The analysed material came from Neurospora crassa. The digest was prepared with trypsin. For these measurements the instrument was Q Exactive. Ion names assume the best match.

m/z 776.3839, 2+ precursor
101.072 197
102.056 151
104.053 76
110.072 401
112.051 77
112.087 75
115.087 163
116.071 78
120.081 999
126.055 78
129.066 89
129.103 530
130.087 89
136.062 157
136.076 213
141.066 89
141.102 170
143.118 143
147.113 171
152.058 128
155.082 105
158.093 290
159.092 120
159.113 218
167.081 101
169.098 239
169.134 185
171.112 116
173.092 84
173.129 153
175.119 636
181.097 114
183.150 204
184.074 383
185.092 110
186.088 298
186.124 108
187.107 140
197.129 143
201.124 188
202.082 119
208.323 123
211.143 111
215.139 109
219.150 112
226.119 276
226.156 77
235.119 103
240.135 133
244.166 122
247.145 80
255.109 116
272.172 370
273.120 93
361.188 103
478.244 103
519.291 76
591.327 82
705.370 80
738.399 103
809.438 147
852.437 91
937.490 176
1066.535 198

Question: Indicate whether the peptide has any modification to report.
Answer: No reportable modification.

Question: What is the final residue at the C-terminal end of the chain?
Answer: It is arginine (R).

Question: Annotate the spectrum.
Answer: 175.12 (y1); 478.24 (y4); 591.33 (y5); 738.40 (y6); 809.44 (y7); 937.49 (y8); 1066.54 (y9); 186.09 (b2); 273.12 (b3); 255.11 (b3-H2O); 158.09 (a2); 101.07 (imm Q); 102.06 (imm E); 104.05 (imm M); 112.09 (imm R-NH3); 120.08 (imm F)

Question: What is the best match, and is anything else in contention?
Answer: NASNVEQAFLTMAR 0.99